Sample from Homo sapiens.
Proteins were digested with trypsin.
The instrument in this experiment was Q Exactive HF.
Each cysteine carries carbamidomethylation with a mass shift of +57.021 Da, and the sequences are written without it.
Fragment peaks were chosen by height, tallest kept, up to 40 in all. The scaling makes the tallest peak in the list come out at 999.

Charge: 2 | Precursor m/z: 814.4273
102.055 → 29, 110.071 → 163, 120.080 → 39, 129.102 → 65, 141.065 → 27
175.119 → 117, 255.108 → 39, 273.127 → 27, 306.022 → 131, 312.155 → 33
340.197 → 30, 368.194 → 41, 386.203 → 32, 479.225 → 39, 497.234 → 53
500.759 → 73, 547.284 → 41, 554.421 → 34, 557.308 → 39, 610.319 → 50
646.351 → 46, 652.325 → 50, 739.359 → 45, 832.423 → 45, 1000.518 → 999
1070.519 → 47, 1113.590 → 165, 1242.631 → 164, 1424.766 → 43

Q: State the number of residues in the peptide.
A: 15 residues long.

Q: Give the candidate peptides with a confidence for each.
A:
1) GAGSLELPAWVKEDR, probability 99%

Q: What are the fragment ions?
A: y8 1000.518, y9 1113.590, y10 1242.631, y1 175.119, y8++ 500.759, b6-H2O 497.234, b7-H2O 610.319, y5 646.351, y6 832.423, y12-H2O 1424.766, b5-H2O 368.194, y4 547.284, b4-H2O 255.108, y9++ 557.308, b5 386.203, imm E 102.055